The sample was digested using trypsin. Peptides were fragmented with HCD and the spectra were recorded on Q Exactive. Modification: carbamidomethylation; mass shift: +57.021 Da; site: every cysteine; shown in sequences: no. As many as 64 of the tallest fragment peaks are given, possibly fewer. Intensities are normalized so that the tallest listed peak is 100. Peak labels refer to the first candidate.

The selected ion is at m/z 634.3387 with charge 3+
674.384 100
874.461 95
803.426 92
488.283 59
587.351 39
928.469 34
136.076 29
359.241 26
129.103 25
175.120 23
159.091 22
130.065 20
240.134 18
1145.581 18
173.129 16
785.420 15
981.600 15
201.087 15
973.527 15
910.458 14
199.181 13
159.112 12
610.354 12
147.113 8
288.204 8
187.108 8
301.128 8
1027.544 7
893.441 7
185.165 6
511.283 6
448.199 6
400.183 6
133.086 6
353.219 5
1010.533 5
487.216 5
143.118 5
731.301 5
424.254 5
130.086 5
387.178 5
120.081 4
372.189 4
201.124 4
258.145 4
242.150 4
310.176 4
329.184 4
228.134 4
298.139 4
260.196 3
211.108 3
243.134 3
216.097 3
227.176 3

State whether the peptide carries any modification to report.
Negative.

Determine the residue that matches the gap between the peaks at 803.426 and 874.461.
The gap amounts to 71.035; the matching residue is alanine (A) at residue mass 71.037.

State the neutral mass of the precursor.
1899.994 Da, found by subtracting 1.00728 from the m/z and multiplying the difference by 3.

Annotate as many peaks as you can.
m/z 175.120: y1 +R
m/z 288.204: y2 +L
m/z 359.241: y3 +A
m/z 488.283: y4 +E
m/z 587.351: y5 +V
m/z 674.384: y6 +S
m/z 803.426: y7 +E
m/z 874.461: y8 +A
m/z 973.527: y9 +V
m/z 1145.581: y11 +GD
m/z 258.145: b2 +EK
m/z 928.469: b9
m/z 1027.544: b10 +V
m/z 329.184: y6-NH3 2+
m/z 785.420: y7-H2O
m/z 240.134: b2-H2O
m/z 353.219: b3-H2O
m/z 424.254: b4-H2O
m/z 511.283: b5-H2O
m/z 610.354: b6-H2O
m/z 910.458: b9-H2O
m/z 159.112: internal-SV-CO
m/z 187.108: internal-SV
m/z 201.087: internal-AE
m/z 228.134: internal-VQ
m/z 372.189: internal-SVQG
m/z 400.183: internal-VQGD

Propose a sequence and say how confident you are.
EKLASVQGDVAESVEALR [99%]

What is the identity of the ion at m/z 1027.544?
Assignment for m/z 1027.544: b10, i.e. the first 10 residues (EKLASVQGDV), charge 1+.

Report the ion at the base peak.
The peak at m/z 674.384 comes from y6, that is, the last 6 residues (SVEALR), charge 1+.

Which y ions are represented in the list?
y1, y2, y3, y4, y5, y6, y7, y8, y9 and y11.